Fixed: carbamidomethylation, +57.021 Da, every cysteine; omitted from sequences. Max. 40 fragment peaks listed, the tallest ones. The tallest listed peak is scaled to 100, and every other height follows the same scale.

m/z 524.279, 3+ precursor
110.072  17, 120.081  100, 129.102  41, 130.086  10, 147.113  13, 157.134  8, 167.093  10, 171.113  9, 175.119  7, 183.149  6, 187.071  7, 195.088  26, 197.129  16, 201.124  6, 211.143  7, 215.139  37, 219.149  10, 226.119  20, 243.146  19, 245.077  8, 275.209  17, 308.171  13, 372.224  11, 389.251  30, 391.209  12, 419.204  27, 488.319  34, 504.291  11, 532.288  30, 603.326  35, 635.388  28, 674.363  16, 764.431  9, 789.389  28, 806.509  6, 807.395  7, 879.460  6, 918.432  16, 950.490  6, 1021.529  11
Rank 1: ELGHLAADEFVNKK (confidence 0.99)
Calculated monoisotopic mass: 1569.8151 Da | Explained intensity: 85% | Cleavages seen: 9 of 13
Annotated peaks:
110.072	immonium H
120.081	immonium F
129.102	y1-H2O
130.086	y1-NH3
147.113	y1
167.093	int GH-CO
171.113	int LG
187.071	int AD
195.088	int GH
215.139	a2
243.146	int NK
245.077	int DE
275.209	y2
308.171	int LGH
372.224	y3-NH3
389.251	y3
419.204	b4-H2O
488.319	y4
532.288	b5-H2O
603.326	b6-H2O
635.388	y5
674.363	b7-H2O
764.431	y6
789.389	b8-H2O
807.395	b8
879.460	y7
918.432	b9-H2O
950.490	y8
1021.529	y9

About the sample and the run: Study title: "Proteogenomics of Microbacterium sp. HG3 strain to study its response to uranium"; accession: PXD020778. The sample material stems from Microbacterium sp. The sample: strain: HG3. Proteolysis was carried out with trypsin. MS/MS acquired on Q Exactive HF.